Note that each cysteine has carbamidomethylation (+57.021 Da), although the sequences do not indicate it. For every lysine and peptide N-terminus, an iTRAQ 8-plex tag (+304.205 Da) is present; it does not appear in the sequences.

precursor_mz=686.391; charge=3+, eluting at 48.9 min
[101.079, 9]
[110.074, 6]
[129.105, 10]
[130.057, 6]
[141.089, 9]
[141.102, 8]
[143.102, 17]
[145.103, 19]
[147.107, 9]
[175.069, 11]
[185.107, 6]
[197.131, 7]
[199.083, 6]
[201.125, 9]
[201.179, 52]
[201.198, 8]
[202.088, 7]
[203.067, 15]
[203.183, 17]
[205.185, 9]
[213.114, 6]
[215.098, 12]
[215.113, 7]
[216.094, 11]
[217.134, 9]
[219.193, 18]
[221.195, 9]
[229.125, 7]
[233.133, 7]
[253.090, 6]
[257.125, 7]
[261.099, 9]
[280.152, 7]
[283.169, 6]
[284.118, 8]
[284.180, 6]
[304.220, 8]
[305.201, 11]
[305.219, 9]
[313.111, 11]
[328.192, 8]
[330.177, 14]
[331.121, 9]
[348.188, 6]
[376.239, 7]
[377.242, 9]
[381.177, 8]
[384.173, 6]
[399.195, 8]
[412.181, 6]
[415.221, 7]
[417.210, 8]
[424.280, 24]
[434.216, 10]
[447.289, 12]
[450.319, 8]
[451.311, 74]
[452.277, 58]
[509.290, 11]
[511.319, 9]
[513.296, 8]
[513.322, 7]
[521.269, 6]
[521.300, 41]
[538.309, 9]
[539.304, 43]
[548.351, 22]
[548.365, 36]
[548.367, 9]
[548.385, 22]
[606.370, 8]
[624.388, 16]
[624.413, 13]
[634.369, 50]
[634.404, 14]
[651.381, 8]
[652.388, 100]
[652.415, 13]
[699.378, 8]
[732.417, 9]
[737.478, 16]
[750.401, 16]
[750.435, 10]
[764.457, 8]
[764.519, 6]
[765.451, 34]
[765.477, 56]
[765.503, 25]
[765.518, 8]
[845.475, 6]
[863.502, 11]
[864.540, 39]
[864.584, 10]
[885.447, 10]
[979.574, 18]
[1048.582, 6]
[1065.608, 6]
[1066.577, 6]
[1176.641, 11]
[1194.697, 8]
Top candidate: FSLLVDSQLDSPK
Probability correct: 0.99
Modifications: only the fixed ones; Formula: C79[13C]14H153N21[15N]2O28; Calculated mass: 2056.1666 Da; Bond coverage: 11 of 12; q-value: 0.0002; Stretches of unproven order: D10-S11
Annotation:
DSQ-18 internal 313.11
DSQ internal 331.12
a1 424.28
y1 451.31
b1 452.28
a2 511.32
b2-18 521.30
b2 539.30
y2 548.37
a3 624.41
b3-18 634.37
b3 652.39
y4-18 732.42
a4 737.48
y4 750.44
b4 765.48
y5 863.50
b5 864.54
b6 979.57
b7-18 1048.58
b7 1066.58
b8-18 1176.64

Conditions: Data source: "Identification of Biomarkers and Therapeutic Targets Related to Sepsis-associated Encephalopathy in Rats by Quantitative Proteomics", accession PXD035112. The material is from Rattus norvegicus. Sample conditions: strain: Sprague-Dawley; material: whole brain tissue; time: 24 h after surgery; mixed groups: cecal ligation and puncture sepsis and sham surgery. The peptides come from proteins digested with trypsin. Spectra were acquired on TripleTOF 5600.